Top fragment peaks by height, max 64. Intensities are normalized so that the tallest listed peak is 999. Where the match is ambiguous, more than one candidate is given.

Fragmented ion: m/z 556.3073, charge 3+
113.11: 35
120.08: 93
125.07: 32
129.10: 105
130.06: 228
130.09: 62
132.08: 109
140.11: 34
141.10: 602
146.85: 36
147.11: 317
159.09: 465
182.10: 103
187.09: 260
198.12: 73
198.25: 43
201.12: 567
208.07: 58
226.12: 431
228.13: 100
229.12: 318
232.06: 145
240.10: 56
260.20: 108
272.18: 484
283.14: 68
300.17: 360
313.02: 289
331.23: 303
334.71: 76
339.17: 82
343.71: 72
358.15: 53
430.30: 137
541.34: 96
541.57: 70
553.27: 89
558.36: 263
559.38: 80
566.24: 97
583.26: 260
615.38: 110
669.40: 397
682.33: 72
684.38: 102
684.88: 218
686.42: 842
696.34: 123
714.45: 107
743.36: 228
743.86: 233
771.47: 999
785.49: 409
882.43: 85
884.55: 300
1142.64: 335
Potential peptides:
- LWPQGGGWVQQVALK: 99%
Error: +0.6 ppm
Matched intensity: 51%
Bond coverage: 10 of 14
Protein match: Relaxin-3 receptor 2 (RXFP4, Q8TDU9)
Location: 331-345
Order not fixed by the main ion series: L1-W2, P3-Q4
Fragment ions:
147.11: y1
260.20: y2
331.23: y3
430.30: y4
558.36: y5
686.42: y6
343.71: y6++
785.49: y7
1142.64: y11
684.38: y13++
300.17: b2
696.34: b7
882.43: b8
129.10: y1-H2O
130.09: y1-NH3
541.34: y5-NH3
669.40: y6-NH3
272.18: a2
198.12: internal-PQ-CO
226.12: internal-PQ
228.13: internal-VQ
283.14: internal-PQG
358.15: internal-GGGW
583.26: internal-PQGGGW
159.09: W immonium

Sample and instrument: Sample from Homo sapiens. Digestion of the proteins employed trypsin. Fragmentation used: HCD.